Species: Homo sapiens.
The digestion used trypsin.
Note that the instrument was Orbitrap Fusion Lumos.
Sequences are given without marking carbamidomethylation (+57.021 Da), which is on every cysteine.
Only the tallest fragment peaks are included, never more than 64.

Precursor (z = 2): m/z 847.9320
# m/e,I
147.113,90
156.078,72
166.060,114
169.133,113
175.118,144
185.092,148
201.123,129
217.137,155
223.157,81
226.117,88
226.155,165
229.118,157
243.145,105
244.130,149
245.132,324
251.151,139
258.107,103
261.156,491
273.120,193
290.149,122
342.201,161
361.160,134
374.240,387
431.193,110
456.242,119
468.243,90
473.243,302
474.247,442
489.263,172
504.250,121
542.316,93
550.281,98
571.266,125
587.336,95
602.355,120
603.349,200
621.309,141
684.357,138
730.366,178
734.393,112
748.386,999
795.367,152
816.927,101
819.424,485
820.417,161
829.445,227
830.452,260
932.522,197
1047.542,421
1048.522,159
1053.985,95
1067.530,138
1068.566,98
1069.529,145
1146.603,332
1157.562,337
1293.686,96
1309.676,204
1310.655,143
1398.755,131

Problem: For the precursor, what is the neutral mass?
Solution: 1693.849 Da, found by subtracting 1.00728 from the m/z and multiplying the difference by 2.

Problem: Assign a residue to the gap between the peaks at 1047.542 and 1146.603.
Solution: Between the peaks lies a gap of 99.061, matching valine (V), for which the residue mass is 99.068.

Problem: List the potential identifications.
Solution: ISNAYVDLAPTSGTSAK [99%]

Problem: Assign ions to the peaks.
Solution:
147.113 → y1
201.123 → b2
273.120 → int SNA
550.281 → y6
730.366 → y8-H2O
748.386 → y8
819.424 → y9
932.522 → y10
1047.542 → y11
1146.603 → y12
1309.676 → y13

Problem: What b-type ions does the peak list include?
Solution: b2.

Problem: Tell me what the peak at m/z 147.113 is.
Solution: mz=147.113; ion=y1; description=the last residue (K), charge 1+

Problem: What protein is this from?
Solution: Peroxisomal multifunctional enzyme type 2 (HSD17B4, P51659), residues 598 to 614.

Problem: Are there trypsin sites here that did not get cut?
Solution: Count: 0.